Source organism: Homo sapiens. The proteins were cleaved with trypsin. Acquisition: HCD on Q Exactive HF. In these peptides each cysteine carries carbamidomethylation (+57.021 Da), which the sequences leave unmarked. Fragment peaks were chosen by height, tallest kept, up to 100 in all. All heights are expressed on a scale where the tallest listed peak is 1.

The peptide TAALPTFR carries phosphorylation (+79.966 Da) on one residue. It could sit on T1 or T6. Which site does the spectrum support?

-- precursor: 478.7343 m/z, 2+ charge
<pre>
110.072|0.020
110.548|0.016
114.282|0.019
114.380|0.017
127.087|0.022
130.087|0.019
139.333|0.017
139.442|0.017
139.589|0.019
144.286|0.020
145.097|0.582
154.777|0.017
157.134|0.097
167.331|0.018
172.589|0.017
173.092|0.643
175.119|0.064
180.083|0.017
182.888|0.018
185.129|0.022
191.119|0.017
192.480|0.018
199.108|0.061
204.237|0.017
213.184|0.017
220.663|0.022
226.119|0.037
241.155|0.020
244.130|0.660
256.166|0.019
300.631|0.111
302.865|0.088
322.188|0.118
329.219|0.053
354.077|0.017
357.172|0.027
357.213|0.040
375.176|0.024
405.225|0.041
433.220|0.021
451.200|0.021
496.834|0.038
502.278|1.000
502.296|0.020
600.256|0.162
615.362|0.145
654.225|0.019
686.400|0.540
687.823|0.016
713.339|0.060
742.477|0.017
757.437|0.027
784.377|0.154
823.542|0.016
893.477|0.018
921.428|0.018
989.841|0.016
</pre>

Modification at T6 explains b2 at 173.092, b3 at 244.130 and y4 at 600.256; modification at T1 does not. The peptide is TAALPT(+79.97)FR, with the modification on T6.

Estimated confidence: 0.99
Matched peaks:
y4-H3PO4 502.278
b3 244.130
b2 173.092
a2 145.097
y6-H3PO4 686.400
y4 600.256
y6 784.377
y5-H3PO4 615.362
y2 322.188
y4^2 300.631
int AL-CO 157.134
y1 175.119
y5 713.339
a4 329.219
y3-H3PO4 405.225
b4 357.213
b3-H2O 226.119
y5^2 357.172
y7-H3PO4 757.437
int AL 185.129
int AAL 256.166